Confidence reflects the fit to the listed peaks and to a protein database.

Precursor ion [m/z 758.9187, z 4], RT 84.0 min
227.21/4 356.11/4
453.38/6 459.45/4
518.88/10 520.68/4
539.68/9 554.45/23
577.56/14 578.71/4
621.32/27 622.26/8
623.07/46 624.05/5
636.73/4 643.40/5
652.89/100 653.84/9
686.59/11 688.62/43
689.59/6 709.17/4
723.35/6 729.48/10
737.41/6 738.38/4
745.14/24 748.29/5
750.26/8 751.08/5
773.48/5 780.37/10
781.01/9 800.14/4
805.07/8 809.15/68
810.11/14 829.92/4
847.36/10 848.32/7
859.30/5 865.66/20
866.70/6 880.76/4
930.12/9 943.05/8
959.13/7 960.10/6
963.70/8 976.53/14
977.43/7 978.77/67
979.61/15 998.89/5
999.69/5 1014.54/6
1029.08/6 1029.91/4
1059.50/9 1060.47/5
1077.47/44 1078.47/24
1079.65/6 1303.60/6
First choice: (tmt)-EVYPEETPELGAIMHAMATK(tmt)K(tmt)
Probability correct: 99%
Formula: C127[13C]12H225N28[15N]3O39S2 | Error: +4.1 ppm | Bond coverage: 14 of 20 | Source protein: Glycosaminoglycan xylosylkinase (Fam20b, Q8VCS3) | Precursor neutral mass: 3031.646 Da
Fragment assignments: y4^2 at 453.38, y5^2 at 518.88, y11^3 or b7^2 at 539.68, y6^2 at 554.45, y12^3 at 577.56, b3 at 621.32, b3+i at 622.26, y7^2 at 623.07, y14^3 at 652.89, y15^3 at 686.59, y8^2 at 688.62, y16^3 at 729.48, b11^2 at 737.41, y9^2 at 745.14, y10^2 at 780.37, y18^3 at 805.07, y11^2 at 809.15, b5 at 847.36, b5+i at 848.32, y12^2 at 865.66, y13^2 at 930.12, b15^2 at 963.70, b6 at 976.53, b6+i at 977.43, y14^2 at 978.77, b16^2 at 998.89, y15^2 at 1029.08, b7-H2O at 1059.50, b7-H2O+i at 1060.47, b7 at 1077.47, b7+i at 1078.47, b9 at 1303.60

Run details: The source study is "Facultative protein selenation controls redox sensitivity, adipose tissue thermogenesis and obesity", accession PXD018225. Taxon: Mus musculus. The proteins were cleaved with trypsin. Peptides were fragmented with CID and the spectra were recorded on LTQ Orbitrap Velos. MS2 resolution: low (0.5 m/z tolerance).